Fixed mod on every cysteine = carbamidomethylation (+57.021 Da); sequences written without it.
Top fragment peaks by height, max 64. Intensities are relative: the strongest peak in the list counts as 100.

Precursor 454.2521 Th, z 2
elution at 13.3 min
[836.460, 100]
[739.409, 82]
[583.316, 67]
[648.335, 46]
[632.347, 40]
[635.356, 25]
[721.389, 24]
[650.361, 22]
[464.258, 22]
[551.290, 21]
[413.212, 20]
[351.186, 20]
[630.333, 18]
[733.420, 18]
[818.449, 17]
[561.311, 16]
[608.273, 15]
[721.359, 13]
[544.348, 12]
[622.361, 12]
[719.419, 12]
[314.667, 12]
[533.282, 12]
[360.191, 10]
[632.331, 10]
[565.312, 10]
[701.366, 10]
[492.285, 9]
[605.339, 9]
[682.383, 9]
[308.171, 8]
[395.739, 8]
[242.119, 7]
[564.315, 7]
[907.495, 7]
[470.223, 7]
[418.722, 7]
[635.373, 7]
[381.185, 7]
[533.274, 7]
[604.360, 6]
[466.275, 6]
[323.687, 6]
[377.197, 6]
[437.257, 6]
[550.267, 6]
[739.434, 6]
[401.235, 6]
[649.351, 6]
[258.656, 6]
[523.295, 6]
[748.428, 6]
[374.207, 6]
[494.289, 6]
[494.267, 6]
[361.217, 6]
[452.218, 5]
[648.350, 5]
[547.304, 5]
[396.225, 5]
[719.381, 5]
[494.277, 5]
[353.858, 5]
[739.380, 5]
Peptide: APGVLGHSVA
Chance of being right: 0.99
PTMs: none; Calculated mass: 906.4923 Da; Precursor mass error: -2.9 ppm; Intensity explained: 50%; Cleavages seen: 8 of 9; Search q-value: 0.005; Source protein: NADH-quinone oxidoreductase subunit C (nuoC, Q9A6X2); Position in protein: 16-25; Specificity: one end was not made by the enzyme; Order not shown by the fragments: L5-G6
Marked peaks: 308.171: int. LGH | 351.186: b8-H2O++ | 360.191: b8++ | 381.185: int. GHSV | 413.212: y4+ | 452.218: y5-H2O+ | 561.311: int. PGVLGH | 565.312: y6-H2O+ | 583.316: y6+ | 632.347: b7+ | 682.383: y7+ | 701.366: b8-H2O+ | 719.381: b8+ | 721.389: y8-H2O+ | 739.409: y8+ | 818.449: b9+ | 836.460: y9+ | 907.495: prec+

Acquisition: Sampled organism(s): Caulobacter vibrioides. Conditions of this sample: material: whole cells (total protein fraction). Protease for the digest: trypsin. The instrument in this experiment was timsTOF Pro.